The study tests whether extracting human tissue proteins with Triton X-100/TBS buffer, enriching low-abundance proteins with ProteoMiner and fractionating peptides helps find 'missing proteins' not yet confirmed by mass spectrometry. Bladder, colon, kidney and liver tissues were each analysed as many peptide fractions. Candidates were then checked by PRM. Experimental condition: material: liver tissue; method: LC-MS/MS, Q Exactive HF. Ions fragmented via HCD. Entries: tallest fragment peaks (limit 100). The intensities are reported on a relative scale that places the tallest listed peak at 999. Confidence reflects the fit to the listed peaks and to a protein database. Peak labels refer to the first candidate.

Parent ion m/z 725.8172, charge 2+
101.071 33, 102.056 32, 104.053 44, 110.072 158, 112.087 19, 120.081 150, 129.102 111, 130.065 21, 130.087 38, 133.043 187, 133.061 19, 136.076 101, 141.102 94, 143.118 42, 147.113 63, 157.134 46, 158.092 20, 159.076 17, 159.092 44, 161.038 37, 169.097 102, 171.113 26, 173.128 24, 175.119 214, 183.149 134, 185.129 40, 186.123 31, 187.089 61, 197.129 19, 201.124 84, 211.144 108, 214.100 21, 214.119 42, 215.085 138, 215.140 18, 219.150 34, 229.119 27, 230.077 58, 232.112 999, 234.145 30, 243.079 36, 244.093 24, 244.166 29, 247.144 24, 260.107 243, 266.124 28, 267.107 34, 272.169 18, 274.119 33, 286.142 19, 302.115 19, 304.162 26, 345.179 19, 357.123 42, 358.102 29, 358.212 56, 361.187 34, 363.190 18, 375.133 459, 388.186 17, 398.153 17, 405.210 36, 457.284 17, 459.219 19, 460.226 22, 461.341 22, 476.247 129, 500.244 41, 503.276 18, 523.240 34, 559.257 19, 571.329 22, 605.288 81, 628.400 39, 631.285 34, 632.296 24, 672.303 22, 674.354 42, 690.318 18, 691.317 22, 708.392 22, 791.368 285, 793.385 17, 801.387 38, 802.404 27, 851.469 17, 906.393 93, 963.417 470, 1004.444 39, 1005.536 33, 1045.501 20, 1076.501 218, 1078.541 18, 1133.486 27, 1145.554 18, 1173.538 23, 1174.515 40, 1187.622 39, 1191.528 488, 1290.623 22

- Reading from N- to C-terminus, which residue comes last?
  R = arginine.

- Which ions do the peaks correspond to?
  Imm-E (102.056); Imm-R-NH3 (112.087); a1 (133.043); int(LG-CO) (143.118); y1-NH3 (158.092); Imm-W (159.092); int(LG) (171.113); y1 (175.119); int(DL-CO) (201.124); int(DL) (229.119); a2 (232.112); b2 (260.107); int(DW-CO) (274.119); int(DLG) (286.142); int(DW) (302.115); y2 (304.162); b3-H2O (357.123); b3 (375.133); y3-NH3 (388.186); y3 (405.210); y4-NH3 (459.219); y4 (476.247); y5 (605.288); y6 (791.368); y7 (906.393); y8 (963.417); y9 (1076.501); y10 (1191.528)

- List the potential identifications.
  C[Carbamidomethyl]VDLGDWEATER (0.99)
Looks chimeric with: PLFVNVNDQTNEGIMHESK (3+, m/z 724.68): y1 (147.113); b2 (211.144); y2 (234.145); b3 (358.212); y3 (363.190); b4 (457.284); y4 (500.244); y5 (631.285)